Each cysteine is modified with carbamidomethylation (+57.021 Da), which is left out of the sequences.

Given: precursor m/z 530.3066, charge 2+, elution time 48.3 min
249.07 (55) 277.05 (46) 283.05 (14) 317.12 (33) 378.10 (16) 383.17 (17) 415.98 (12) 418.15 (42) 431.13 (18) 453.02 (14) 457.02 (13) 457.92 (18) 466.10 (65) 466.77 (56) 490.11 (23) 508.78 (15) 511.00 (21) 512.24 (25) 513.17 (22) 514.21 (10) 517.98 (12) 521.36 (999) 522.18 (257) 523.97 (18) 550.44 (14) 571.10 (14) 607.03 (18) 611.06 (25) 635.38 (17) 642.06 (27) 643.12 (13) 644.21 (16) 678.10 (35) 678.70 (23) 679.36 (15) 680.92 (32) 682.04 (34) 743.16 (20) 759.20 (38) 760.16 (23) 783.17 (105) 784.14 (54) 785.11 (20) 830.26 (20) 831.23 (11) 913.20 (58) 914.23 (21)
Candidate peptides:
1. GATADILTGLK (0.99)
Molecular formula: C46H82N12O16; Error: +1.4 ppm; Share of listed intensity explained: 60%; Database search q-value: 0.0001; Stretches of unproven order: G1-A2, D5-L7, G9-K11
Fragment assignments: p-H2O^2 (521.36), b(9)-NH3 (783.17), y(9)^2 (466.10), b(9)-NH3 M+1 (784.14), y(4) (418.15), y(7) (759.20), y(3) (317.12), b(7) (642.06), y(7) M+1 (760.16), b(6)-H2O (511.00), y(8) (830.26), b(8) (743.16), b(7) M+1 (643.12), y(8) M+1 (831.23)

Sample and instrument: Digestion protease: trypsin. Frag. method: CID. Fragment masses are of low resolution, good to about 0.5 m/z.